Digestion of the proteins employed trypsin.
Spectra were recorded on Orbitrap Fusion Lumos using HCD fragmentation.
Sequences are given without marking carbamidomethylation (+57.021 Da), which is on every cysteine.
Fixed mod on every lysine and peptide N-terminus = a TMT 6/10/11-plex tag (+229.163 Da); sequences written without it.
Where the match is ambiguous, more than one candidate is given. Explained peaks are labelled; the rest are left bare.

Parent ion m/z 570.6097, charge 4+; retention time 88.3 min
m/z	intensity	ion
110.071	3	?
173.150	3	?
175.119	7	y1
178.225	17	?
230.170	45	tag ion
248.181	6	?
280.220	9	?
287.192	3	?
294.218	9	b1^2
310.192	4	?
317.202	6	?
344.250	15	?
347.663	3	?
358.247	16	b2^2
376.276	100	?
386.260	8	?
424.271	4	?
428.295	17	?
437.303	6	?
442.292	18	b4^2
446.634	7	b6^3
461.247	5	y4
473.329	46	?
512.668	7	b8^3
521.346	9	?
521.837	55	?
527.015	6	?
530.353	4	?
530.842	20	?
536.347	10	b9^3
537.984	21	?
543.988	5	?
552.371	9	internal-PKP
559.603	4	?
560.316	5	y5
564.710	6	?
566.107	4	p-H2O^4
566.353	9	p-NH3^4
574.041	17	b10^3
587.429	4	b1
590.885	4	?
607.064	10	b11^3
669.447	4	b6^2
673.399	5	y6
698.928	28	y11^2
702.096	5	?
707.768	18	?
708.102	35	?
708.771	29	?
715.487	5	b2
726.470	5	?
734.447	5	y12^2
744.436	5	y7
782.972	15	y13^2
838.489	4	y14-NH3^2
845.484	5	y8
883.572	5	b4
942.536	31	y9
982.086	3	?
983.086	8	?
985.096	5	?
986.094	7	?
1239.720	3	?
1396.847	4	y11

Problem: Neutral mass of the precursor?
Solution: Taking the proton mass 1.00728 off the m/z and then multiplying by 4 gives 2278.410 Da.

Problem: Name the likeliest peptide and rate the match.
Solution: KQPAPKPTALVTQGR (0.99)

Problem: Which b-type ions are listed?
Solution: b1, b2, b4, b6, b8, b9, b10 and b11.

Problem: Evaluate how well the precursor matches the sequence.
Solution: Calculation gives m/z 570.6096, hence an error of +0.1 ppm.

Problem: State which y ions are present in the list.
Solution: y1, y4, y5, y6, y7, y8, y9, y11, y12 and y13.

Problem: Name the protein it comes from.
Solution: Mediator of DNA damage checkpoint protein 1 (Mdc1, Q5PSV9), residues 1308 to 1322.